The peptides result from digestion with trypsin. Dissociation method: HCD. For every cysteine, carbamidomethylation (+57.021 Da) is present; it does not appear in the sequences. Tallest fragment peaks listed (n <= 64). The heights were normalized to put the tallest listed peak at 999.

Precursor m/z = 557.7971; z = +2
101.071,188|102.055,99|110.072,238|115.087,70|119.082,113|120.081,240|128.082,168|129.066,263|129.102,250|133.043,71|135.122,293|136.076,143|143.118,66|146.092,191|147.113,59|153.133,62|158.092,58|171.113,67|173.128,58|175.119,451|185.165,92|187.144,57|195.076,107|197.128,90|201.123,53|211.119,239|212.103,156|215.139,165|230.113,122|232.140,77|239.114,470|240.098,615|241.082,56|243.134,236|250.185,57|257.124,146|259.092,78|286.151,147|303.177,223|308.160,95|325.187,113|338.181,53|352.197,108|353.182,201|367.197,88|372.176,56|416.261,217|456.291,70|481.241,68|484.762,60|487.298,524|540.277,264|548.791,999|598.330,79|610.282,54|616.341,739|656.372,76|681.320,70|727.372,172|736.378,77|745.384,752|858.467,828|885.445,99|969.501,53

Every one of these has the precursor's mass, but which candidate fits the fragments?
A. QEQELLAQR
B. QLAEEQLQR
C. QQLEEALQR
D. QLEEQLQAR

It's C: QQLEEALQR. How many b and y ions match? 3 for A, 3 for B, 8 for C and 2 for D.

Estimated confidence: 99%
Interpreted peaks: 548.79 (precursor-H2O²⁺), 858.47 (y7), 745.38 (y6), 616.34 (y5), 240.10 (b2-NH3), 487.30 (y4), 239.11 (b2-H2O), 175.12 (y1), 243.13 (internal LE), 303.18 (y2), 416.26 (y3), 353.18 (b3-NH3), 101.07 (a1), 727.37 (y6-H2O), 215.14 (internal LE-CO), 286.15 (y2-NH3), 257.12 (b2), 352.20 (b3-H2O), 102.06 (imm E), 598.33 (y5-H2O), 259.09 (internal EE), 681.32 (b6-H2O), 481.24 (b4-H2O), 484.76 (y8-H2O²⁺), 158.09 (y1-NH3), 372.18 (internal LEE), 241.08 (internal EE-H2O), 610.28 (b5-H2O), 969.50 (y8-NH3)